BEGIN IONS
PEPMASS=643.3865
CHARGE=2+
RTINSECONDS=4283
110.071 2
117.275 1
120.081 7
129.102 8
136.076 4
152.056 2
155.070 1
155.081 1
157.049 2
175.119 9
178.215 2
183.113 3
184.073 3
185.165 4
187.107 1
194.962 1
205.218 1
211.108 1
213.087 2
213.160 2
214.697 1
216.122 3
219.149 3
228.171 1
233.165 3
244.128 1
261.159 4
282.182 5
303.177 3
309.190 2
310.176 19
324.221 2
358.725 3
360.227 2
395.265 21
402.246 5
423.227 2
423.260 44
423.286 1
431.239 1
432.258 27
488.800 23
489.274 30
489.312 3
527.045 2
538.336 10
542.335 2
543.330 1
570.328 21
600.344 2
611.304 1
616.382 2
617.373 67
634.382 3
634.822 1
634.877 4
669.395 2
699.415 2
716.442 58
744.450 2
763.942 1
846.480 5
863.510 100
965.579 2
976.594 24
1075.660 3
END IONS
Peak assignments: 175.119 -> y1 +R, 303.177 -> y2 +Q, 402.246 -> y3 +V, 489.274 -> y4 +S, 617.373 -> y5 +K, 309.190 -> y5 2+, 716.442 -> y6 +V, 358.725 -> y6 2+, 863.510 -> y7 +F, 432.258 -> y7 2+, 976.594 -> y8 +I, 488.800 -> y8 2+, 1075.660 -> y9 +V, 538.336 -> y9 2+, 211.108 -> b2 +(pyro)-QV, 310.176 -> b3 +V, 423.260 -> b4 +I, 570.328 -> b5 +F, 669.395 -> b6 +V, 600.344 -> y5-NH3, 699.415 -> y6-NH3, 846.480 -> y7-NH3, 965.579 -> b9-H2O, 183.113 -> a2, 282.182 -> a3, 395.265 -> a4, 542.335 -> a5, 634.382 -> precursor-H2O 2+, 634.877 -> precursor-NH3 2+, 185.165 -> int. VI-CO, 187.107 -> int. SV, 213.160 -> int. VI, 228.171 -> int. VK, 233.165 -> int. IF-CO, 261.159 -> int. IF, 360.227 -> int. VIF, 120.081 -> F immonium
Best candidate: (pyro)-QVVIFVKSVQR [0.99]
Formula: C60H100N16O15 | Bond coverage: 9 of 10 | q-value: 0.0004 | Source protein: Spliceosome RNA helicase DDX39B (DDX39B, Q13838) | Location: 289-299 | Species: Homo sapiens | Measured neutral mass: 1284.758 Da | Order taken from the database: Q1-V2

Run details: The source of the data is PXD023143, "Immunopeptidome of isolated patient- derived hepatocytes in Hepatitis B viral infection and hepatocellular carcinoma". The sample material stems from Homo sapiens. Sample details: extract: HLA-I bound peptides (immunoprecipitation). The samples were not digested with a protease. Instrument and fragmentation method: Orbitrap Fusion Lumos, HCD.